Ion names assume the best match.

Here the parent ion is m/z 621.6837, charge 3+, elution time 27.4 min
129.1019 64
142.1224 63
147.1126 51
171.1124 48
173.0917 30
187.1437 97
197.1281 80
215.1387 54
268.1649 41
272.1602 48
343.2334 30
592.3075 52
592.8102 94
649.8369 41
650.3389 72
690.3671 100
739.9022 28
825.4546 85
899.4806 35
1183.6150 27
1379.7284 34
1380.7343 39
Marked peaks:
y1-H2O	129.1019
y1	147.1126
internal AV	171.1124
internal TA	173.0917
a2	187.1437
b2-H2O	197.1281
b2	215.1387
b3-H2O	268.1649
y5 2+	272.1602
y3	343.2334
y10 2+	592.3075
y12 2+	690.3671
y13 2+	739.9022
y8	899.4806
y10	1183.6150
y12	1379.7284
y12 isotope	1380.7343
Assignment: LTAVVPVHFINEEAPVK (prob. 0.99)
Chemical formula: C87H139N21O24
Precursor mass error: -0.5 ppm
Share of listed intensity explained: 71%
Cleavages seen: 8 of 16
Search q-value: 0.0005

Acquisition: Conditions of this sample: material: biological traces on historical clothing; extract: SDS-PAGE single band, trypsin digest. Protein cleavage by trypsin. What were the spectra measured on? Orbitrap Astral.